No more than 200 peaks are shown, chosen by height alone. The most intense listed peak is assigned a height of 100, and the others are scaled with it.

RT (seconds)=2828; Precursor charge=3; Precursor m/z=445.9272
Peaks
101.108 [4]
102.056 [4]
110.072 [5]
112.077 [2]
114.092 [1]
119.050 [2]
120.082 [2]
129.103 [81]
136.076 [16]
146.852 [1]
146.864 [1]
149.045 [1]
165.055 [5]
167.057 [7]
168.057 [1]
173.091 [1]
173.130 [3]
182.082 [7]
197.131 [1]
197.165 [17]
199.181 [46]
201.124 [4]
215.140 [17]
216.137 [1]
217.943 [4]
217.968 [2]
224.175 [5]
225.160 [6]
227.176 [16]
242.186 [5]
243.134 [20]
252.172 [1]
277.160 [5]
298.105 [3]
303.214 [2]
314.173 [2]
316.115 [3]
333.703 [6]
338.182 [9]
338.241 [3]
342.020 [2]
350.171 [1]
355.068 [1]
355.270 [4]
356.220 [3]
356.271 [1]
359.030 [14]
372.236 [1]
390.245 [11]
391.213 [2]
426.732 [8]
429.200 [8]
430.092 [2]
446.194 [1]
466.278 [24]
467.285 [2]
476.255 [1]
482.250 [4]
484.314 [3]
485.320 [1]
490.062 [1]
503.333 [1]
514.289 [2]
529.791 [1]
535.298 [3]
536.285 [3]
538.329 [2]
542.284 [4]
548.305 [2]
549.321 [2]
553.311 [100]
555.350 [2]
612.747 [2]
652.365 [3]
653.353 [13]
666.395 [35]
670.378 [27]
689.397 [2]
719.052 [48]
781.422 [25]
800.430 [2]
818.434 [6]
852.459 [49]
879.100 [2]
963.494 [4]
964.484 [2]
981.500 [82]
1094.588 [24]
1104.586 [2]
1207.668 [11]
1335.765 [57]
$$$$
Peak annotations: 182.082 y1 +Y | 338.182 y2 +R | 466.278 y3 +K | 553.311 y4 +S | 277.160 y4^2+ | 666.395 y5 +I | 333.703 y5^2+ | 781.422 y6 +D | 391.213 y6^2+ | 852.459 y7 +A | 426.732 y7^2+ | 981.500 y8 +E | 1094.588 y9 +I | 1207.668 y10 +L | 242.186 b2 +KL | 355.270 b3 +I | 484.314 b4 +E | 555.350 b5 +A | 670.378 b6 +D | 535.298 y4-H2O | 536.285 y4-NH3 | 963.494 y8-H2O | 964.484 y8-NH3 | 482.250 y8-H2O^2+ | 224.175 b2-H2O | 225.160 b2-NH3 | 338.241 b3-NH3 | 538.329 b5-NH3 | 652.365 b6-H2O | 653.353 b6-NH3 | 101.108 a1 | 1335.765 p | 173.130 internal-IS-CO | 199.181 internal-LI-CO | 201.124 internal-IS | 215.140 internal-IE-CO | 227.176 internal-LI | 243.134 internal-IE | 298.105 internal-EAD-H2O | 314.173 internal-IEA | 316.115 internal-EAD | 356.220 internal-LIE | 372.236 internal-SKR | 429.200 internal-IEAD | 485.320 internal-ISKR | 102.056 immonium E | 136.076 immonium Y | 356.271 b3 isotope | 467.285 y3 isotope
Rank 1: KLIEADISKRY
Confidence in the match: 99%
Formula: C60H102N16O18 | Monoisotopic mass: 1334.7558 Da | Share of listed intensity explained: 74% | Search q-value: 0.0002 | Measured neutral mass: 1334.760 Da | Order not shown by the fragments: none

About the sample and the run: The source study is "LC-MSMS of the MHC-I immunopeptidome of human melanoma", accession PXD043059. Biological source: Homo sapiens. Sample conditions: extract: MHC class I immunoprecipitated peptides. The peptides were not produced by a protease digestion step. Data acquired on orbitrap.